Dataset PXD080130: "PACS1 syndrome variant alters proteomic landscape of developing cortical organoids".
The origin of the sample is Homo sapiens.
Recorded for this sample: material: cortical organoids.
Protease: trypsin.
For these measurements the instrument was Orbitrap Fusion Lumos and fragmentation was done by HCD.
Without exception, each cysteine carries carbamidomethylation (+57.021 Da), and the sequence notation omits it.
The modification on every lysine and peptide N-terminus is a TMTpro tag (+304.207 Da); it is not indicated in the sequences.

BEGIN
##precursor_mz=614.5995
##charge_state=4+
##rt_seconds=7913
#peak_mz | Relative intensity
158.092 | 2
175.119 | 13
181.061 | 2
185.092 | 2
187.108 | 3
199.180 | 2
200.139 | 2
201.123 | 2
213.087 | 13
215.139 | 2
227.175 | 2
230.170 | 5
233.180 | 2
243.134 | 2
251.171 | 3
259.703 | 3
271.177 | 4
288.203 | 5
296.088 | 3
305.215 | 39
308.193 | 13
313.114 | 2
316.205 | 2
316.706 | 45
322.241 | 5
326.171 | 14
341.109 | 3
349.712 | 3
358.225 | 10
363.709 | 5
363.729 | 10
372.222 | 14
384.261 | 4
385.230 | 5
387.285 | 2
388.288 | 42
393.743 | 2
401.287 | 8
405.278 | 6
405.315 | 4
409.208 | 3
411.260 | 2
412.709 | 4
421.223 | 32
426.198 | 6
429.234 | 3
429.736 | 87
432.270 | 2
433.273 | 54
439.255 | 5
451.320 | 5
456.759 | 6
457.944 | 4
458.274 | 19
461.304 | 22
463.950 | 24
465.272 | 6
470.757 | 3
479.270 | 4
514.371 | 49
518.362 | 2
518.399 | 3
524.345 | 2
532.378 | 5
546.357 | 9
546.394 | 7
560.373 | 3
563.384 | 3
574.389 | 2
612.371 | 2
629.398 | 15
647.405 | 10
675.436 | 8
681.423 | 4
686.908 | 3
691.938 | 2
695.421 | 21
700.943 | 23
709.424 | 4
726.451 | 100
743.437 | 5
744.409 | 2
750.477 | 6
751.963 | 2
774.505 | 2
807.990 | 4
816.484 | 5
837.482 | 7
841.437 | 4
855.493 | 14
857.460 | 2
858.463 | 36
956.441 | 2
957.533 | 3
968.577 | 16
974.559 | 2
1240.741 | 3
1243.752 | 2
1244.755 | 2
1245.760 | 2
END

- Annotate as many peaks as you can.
  175.119 is y(1) +R | 288.203 is y(2) +L | 401.287 is y(3) +L | 514.371 is y(4) +I | 629.398 is y(5) +D | 726.451 is y(6) +P | 363.729 is y(6)++ | 855.493 is y(7) +E | 968.577 is y(8) +L | 700.943 is y(9)++ +K | 750.477 is y(10)++ +V | 807.990 is y(11)++ +D | 433.273 is b(1) +Q | 546.357 is b(2) +I | 956.441 is b(5) +S[Phospho]QD | 744.409 is b(7)++ +VK | 158.092 is y(1)-NH3 | 271.177 is y(2)-NH3 | 384.261 is y(3)-NH3 | 612.371 is y(5)-NH3 | 709.424 is y(6)-NH3 | 837.482 is y(7)-H2O | 691.938 is y(9)-H2O++ | 743.437 is b(4)-H3PO4 | 858.463 is b(5)-H3PO4 | 957.533 is b(6)-H3PO4 | 695.421 is b(7)-H3PO4++ | 751.963 is b(8)-H3PO4++ | 816.484 is b(9)-H3PO4++ | 405.278 is a(1) | 518.362 is a(2) | 185.092 is int(PD-CO) | 199.180 is int(IL-CO) | 213.087 is int(PD) | 215.139 is int(LE-CO) | 227.175 is int(IL) | 243.134 is int(LE) | 326.171 is int(PDI) | 439.255 is int(PDIL) | 518.399 is int(KL-CO) | 532.378 is int(VK) | 546.394 is int(KL) | 647.405 is int(DVK) | 675.436 is int(KLE) | 774.505 is int(VKLE) | 305.215 is whole tag

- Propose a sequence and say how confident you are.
  QIS[Phospho]QDVKLEPDILLR - firm

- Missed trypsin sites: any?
  Uncut after K7; total 1.